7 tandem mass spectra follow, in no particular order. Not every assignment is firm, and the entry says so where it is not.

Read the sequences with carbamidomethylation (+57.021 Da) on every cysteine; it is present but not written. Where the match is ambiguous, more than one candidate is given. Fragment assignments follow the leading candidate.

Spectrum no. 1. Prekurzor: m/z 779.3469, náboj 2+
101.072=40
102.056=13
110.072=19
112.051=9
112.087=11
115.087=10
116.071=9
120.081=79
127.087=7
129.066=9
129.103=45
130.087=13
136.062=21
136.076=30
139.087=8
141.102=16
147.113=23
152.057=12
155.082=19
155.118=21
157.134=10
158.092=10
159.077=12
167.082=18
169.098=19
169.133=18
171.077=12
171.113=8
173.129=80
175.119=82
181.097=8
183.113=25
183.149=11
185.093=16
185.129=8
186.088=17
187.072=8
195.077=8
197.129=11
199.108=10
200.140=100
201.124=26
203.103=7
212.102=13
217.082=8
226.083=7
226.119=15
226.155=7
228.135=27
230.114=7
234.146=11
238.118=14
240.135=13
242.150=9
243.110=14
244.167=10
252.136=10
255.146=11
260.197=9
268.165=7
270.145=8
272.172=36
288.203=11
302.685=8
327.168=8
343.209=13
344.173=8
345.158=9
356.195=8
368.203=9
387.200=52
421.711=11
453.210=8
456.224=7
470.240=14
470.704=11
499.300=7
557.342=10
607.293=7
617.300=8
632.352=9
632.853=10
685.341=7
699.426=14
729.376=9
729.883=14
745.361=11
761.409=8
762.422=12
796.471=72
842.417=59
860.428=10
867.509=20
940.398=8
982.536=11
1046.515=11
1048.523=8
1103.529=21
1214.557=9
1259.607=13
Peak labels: y1 +R (175.119) | y3 +PD (387.200) | y8 (940.398) | y8++ (470.704) | b2 +NI (228.135) | b3 +Q (356.195) | b5 +GG (470.240) | b6 +F (617.300) | b9 +PGA (842.417) | y1-NH3 (158.092) | y7-H3PO4 (745.361) | y8-H3PO4++ (421.711) | y10-H3PO4 (1046.515) | y11-H3PO4 (1103.529) | b5-NH3 (453.210) | a2 (200.140) | internal PGA (226.119) | internal QGG (243.110) | imm Q (101.072) | imm R-NH3 (112.087) | imm F (120.081)
Possible sequences: {"NIQGGFPGAFT[+79.9663]PDR via the M+1 peak": "weak", "NIQ[+0.9840]GGFPGAFT[+79.9663]PDR": "very weak", "N[+0.9840]IQGGFPGAFT[+79.9663]PDR": "very weak"}
Taxon: Neurospora crassa

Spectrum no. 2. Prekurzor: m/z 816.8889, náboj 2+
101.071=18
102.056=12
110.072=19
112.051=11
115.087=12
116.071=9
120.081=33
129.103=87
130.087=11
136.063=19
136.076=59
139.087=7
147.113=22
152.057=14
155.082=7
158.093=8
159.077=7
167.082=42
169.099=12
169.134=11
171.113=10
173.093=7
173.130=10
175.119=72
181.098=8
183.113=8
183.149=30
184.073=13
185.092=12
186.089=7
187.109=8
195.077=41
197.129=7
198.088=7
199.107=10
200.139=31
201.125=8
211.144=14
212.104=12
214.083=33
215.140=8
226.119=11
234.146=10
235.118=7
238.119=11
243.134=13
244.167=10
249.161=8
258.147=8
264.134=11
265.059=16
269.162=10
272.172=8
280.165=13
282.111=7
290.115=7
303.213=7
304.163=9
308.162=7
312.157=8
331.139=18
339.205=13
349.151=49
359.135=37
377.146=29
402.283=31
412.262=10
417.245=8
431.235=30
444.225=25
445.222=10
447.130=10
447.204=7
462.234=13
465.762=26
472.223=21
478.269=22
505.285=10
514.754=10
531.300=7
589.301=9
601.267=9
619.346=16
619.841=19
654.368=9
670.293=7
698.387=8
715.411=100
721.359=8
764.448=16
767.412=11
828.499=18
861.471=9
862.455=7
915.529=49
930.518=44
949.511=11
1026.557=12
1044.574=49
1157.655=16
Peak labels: y1 +R (175.119) | y2 +K (303.213) | y3 +V (402.283) | y6 +PTD (715.411) | y7 +L (828.499) | y8 +S (915.529) | y9 +E (1044.574) | y10 +I (1157.655) | y1-NH3 (158.093) | y6-NH3 (698.387) | y9-H2O (1026.557) | b3-H3PO4 (214.083) | b4-H3PO4 (377.146) | imm E (102.056) | imm Y (136.076)
Possible sequences: {"S[+79.9663]SGYIESLPTDVKR via the M+1 peak": "weak", "SS[+79.9663]GYIESLPTDVKR via the M+1 peak": "weak"}
Taxon: Neurospora crassa

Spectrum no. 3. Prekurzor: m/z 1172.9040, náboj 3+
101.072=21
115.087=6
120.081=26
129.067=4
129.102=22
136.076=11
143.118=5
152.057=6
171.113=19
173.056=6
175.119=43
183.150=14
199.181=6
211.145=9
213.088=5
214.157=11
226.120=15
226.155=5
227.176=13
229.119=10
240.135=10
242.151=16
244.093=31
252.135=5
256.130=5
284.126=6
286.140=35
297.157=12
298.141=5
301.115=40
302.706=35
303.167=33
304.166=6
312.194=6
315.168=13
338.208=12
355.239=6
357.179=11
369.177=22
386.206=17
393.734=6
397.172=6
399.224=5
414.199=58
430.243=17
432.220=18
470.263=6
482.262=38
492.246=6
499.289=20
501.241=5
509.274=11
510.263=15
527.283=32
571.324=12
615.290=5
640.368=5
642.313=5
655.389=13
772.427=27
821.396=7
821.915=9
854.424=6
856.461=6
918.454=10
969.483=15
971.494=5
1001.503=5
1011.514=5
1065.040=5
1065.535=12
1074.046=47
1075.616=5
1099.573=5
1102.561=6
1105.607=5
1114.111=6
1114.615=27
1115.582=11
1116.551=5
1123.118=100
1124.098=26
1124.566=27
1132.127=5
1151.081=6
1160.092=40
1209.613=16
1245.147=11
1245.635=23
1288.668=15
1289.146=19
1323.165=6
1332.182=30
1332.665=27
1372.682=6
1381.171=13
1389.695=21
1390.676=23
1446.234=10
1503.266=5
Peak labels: y1 +R (175.119) | y3 +QE (432.220) | y27++ (1381.171) | b2 +LG (171.113) | b3 +D (286.140) | b4 +Q (414.199) | b5 +L (527.283) | b6 +L (640.368) | b11 (1099.573) | y4-H3PO4 (501.241) | y5-H3PO4 (615.290) | y8-H3PO4 (971.494) | y16-H3PO4++ (854.424) | y18-H3PO4++ (918.454) | y21-H3PO4++ (1074.046) | y22-H3PO4++ (1124.566) | y23-H3PO4++ (1160.092) | y24-H3PO4++ (1209.613) | y25-H3PO4++ (1245.147) | y26-H3PO4++ (1288.668) | y27-H3PO4++ (1332.182) | y28-H3PO4++ (1389.695) | y29-H3PO4++ (1446.234) | b4-NH3 (397.172) | b5-H2O (509.274) | a2 (143.118) | a4 (386.206) | a5 (499.289) | internal AVA (242.151) | internal GDQ (301.115) | internal TPL (312.194) | internal DQL (357.179) | internal DQLL (470.263) | imm Q (101.072) | imm F (120.081)
Possible sequences: {"LGDQLLDSSAVATPLTGAGGSSTFSLVTRNS[+79.9663]QER via the M+1 peak": "strong"}
Mods: phosphorylation on S31 | Bonds covered: 9 of 33 | Taxon: Neurospora crassa | Residues whose order the peaks leave open: L1-G2, S8-V11, A12-S31, Q32-E33

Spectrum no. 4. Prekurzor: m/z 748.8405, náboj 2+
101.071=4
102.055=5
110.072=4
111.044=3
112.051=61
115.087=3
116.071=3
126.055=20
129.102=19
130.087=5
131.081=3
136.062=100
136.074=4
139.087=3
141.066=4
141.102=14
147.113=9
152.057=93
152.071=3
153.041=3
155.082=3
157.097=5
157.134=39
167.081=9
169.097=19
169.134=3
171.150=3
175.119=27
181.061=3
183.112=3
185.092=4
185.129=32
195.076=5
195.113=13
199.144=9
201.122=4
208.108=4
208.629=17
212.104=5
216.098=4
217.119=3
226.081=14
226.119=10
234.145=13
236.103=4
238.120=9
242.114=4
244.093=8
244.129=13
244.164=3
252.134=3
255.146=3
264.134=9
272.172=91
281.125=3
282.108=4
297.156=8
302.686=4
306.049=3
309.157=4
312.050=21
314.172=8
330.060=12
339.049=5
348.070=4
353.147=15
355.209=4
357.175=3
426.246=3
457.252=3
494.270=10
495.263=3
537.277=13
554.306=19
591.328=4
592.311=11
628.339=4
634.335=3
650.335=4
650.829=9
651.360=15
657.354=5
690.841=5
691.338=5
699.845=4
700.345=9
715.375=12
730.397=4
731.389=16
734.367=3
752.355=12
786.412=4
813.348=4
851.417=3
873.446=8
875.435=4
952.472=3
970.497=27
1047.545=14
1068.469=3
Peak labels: y1 +R (175.119) | y2 +P (272.172) | y7 (813.348) | y10 +PSA (1068.469) | b2 +AL (185.129) | b3 +E (314.172) | y2-NH3 (255.146) | y3-H3PO4 (355.209) | y4-H3PO4 (426.246) | y6-H3PO4 (628.339) | y7-H3PO4 (715.375) | y8-H3PO4 (786.412) | y9-H3PO4 (873.446) | y10-H3PO4 (970.497) | b8-H2O (752.355) | a2 (157.134) | internal LEN (357.175) | imm E (102.055)
Possible sequences: {"ALENPSASTTAT[+79.9663]PR via the M+1 peak": "strong"}
Mods: phosphorylation on T12 | Bonds covered: 6 of 13 | Taxon: Neurospora crassa | Residues whose order the peaks leave open: A1-L2, P5-A7, S8-T12

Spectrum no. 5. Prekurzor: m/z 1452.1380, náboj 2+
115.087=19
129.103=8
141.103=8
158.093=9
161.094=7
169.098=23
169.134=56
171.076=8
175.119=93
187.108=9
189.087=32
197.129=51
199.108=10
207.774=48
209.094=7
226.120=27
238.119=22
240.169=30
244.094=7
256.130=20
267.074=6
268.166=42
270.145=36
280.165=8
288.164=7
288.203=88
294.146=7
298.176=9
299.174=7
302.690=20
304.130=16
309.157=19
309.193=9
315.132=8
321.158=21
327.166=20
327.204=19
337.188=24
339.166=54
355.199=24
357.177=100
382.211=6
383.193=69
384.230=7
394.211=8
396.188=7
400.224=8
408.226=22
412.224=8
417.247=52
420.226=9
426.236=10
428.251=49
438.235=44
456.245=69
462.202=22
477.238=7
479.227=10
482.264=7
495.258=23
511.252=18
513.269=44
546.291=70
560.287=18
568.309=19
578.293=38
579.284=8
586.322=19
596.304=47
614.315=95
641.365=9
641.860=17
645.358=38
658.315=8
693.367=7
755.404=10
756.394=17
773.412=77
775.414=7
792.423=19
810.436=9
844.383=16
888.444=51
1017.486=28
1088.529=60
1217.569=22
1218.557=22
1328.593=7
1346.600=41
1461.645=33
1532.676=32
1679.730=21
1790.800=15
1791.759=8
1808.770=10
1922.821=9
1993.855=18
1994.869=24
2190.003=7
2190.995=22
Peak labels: y1 +R (175.119) | y2 +L (288.203) | y3 +E (417.247) | y4 +E (546.291) | y5 +V (645.358) | y6 +Q (773.412) | y7 +D (888.444) | y8 +E (1017.486) | y9 +A (1088.529) | y10 +E (1217.569) | y11 +E (1346.600) | y12 +D (1461.645) | y13 +A (1532.676) | y14 +F (1679.730) | y16 +DQ (1922.821) | y17 +A (1993.855) | y19 +PV (2190.003) | b2 +TS (189.087) | y1-NH3 (158.093) | y3-NH3 (400.224) | y6-H2O (755.404) | y6-NH3 (756.394) | y11-H2O (1328.593) | y15-NH3 (1790.800) | b2-H2O (171.076) | b3-H2O (270.145) | b4-H3PO4 (357.177) | b5-H3PO4 (456.245) | b6-H3PO4 (513.269) | b7-H3PO4 (614.315) | b9-H3PO4 (810.436) | a2 (161.094) | internal SV-H2O (169.098) | internal PV-CO (169.134) | internal SV (187.108) | internal PV (197.129) | internal TP (199.108) | internal GTP-H2O (238.119) | internal DQ (244.094) | internal GTP (256.130) | internal VS[+79.9663] (267.074) | internal PVA (268.166) | internal TPV-H2O (280.165) | internal TPV (298.176) | internal ADQ (315.132) | internal VGTP (355.199) | internal PVAD (383.193) | internal ADQF (462.202) | internal PVADQ (511.252) | y17 isotope (1994.869) | y19 isotope (2190.995)
Possible sequences: {"TSVS[+79.9663]VGTPVADQFADEEAEDQVEELR via the M+2 peak": "moderate", "TSVSVGT[+79.9663]PVADQFADEEAEDQVEELR via the M+2 peak": "very weak"}
Taxon: Neurospora crassa

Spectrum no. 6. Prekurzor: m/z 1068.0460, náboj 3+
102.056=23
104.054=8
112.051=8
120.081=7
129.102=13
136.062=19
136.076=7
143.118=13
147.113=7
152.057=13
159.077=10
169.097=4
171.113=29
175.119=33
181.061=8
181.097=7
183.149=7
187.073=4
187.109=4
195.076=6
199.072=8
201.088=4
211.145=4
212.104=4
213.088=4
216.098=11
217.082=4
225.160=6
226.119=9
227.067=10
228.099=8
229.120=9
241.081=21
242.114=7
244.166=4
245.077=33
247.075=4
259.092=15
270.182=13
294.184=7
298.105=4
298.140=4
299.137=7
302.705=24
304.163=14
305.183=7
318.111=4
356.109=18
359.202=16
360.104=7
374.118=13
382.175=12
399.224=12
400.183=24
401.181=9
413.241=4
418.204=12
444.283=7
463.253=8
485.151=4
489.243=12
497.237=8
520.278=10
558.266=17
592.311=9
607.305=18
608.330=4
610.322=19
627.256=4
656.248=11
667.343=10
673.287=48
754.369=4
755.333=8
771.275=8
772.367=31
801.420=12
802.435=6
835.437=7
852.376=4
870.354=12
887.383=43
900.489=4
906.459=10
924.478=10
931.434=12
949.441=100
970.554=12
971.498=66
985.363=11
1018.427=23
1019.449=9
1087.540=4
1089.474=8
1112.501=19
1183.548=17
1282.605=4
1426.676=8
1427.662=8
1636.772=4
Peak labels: y1 +R (175.119) | y2 +E (304.163) | y3 +N (418.204) | y4 +A (489.243) | y5 +S[+79.9663] (656.248) | y6 +D (771.275) | y8 +DV (985.363) | b2 +AV (171.113) | b3 +V (270.182) | b4 +E (399.224) | y3-NH3 (401.181) | y5-H3PO4 (558.266) | y6-H3PO4 (673.287) | y7-H3PO4 (772.367) | y8-H3PO4 (887.383) | y9-H3PO4 (1018.427) | y10-H3PO4 (1089.474) | a2 (143.118) | internal DAM (318.111) | internal EDE-H2O (356.109) | internal DED (360.104) | internal EDE (374.118) | imm E (102.056) | imm M (104.054)
Possible sequences: {"AVVELS[+79.9663]DNDEDEDEEEDAMDVDS[+79.9663]ANER via the M+2 peak": "weak", "AVVELS[+79.9663]DN[+0.9840]DEDEDEEEDAMDVDS[+79.9663]ANER via the M+1 peak": "weak"}
Taxon: Neurospora crassa

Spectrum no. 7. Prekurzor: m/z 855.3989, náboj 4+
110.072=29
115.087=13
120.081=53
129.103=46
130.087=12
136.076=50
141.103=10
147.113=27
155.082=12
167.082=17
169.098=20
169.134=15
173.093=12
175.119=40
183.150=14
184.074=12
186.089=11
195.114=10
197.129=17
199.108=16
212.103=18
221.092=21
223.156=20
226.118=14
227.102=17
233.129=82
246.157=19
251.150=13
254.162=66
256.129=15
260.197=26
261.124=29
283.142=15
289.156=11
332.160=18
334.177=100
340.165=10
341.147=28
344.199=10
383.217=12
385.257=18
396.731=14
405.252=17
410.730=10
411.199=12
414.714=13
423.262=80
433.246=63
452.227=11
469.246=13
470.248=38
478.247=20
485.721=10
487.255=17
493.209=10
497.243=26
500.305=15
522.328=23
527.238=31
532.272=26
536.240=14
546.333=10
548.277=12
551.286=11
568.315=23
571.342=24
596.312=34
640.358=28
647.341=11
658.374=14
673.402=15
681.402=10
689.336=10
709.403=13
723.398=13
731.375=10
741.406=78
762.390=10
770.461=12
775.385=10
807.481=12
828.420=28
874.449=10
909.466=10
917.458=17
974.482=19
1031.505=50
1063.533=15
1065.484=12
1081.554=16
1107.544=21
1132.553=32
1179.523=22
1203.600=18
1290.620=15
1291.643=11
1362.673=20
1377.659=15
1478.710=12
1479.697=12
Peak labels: y1 +R (175.119) | y2 +A (246.157) | y3 +H (383.217) | y4 +S (470.248) | y5+++ +I (195.114) | y6 +G (640.358) | y9 +GGY (917.458) | y10 +G (974.482) | y11 +G (1031.505) | y12 +T (1132.553) | y13 +A (1203.600) | y14 +S (1290.620) | y15 +S (1377.659) | y15++ (689.336) | y16 +T (1478.710) | y17++ +A (775.385) | b2 +RP (254.162) | b4 +FV (500.305) | b5 +A (571.342) | b6 +S (658.374) | b9 +T[+79.9663]PE (1065.484) | b10 +N (1179.523) | b7-H3PO4 (741.406) | b10-H3PO4 (1081.554) | internal GAG (186.089) | internal PYA (332.160) | internal YGI (334.177) | internal PEN (341.147) | internal PFV (344.199) | imm H (110.072) | imm F (120.081) | imm Y (136.076)
Possible sequences: {"RPFVAST[+79.9663]PENPYAGAGATATSSATGGGGYGISHAR via the M+2 peak": "strong"}
Mods: phosphorylation on T7 | Bonds covered: 21 of 34 | Taxon: Neurospora crassa | Residues whose order the peaks leave open: R1-P2, F3-V4, T7-E9, P11-T18, G27-Y29

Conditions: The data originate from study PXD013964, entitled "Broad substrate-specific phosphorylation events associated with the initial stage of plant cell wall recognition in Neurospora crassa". Sample from Neurospora crassa. Mycelia lysed, reduced, alkylated, trypsin digested, C18 desalted; 200 µg peptides enriched for phosphopeptides by Fe3+-NTA IMAC; label-free LC-MS/MS on Q Exactive (HF) for global and phospho-proteome. Digestion of the proteins employed trypsin.